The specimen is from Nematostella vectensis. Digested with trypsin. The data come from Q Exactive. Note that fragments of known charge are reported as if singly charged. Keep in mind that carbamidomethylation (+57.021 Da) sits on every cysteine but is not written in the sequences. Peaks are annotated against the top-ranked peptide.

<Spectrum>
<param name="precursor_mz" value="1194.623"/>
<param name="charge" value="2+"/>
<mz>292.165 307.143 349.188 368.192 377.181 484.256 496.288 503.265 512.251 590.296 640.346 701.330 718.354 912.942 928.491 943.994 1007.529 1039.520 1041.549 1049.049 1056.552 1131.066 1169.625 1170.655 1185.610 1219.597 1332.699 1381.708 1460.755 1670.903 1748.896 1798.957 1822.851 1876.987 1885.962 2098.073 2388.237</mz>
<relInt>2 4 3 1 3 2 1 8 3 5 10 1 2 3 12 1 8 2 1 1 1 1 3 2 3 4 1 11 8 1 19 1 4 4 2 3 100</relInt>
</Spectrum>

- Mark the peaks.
  b2 at 292.165 | y2 at 307.143 | b3 at 349.188 | int. PGGGV at 368.192 | a4 at 484.256 | y4 at 503.265 | b4 at 512.251 | y5 at 590.296 | b5 at 640.346 | y6-NH3 at 701.330 | y6 at 718.354 | y8 at 928.491 | b10 at 1007.529 | y9-NH3 at 1039.520 | b20++ at 1041.549 | y20++ at 1049.049 | y9 at 1056.552 | y10 at 1169.625 | precursor-H2O++ at 1185.610 | b12 at 1219.597 | b13 at 1332.699 | y12 at 1381.708 | b14 at 1460.755 | b16 at 1670.903 | y17 at 1748.896 | b17 at 1798.957 | y18 at 1876.987 | b18 at 1885.962 | precursor at 2388.237

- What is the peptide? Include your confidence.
  YKGYKPGGGVPDIQPIQSPVCK
Probability: 0.99

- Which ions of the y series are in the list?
  y2, y4, y5, y6, y8, y9, y10, y12, y17, y18 and y20.

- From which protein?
  Uncharacterized protein (NEMVEDRAFT_v1g247512, A7SUN8), residues 42 to 63.

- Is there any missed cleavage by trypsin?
  Yes, 1; the enzyme did not cut after K2.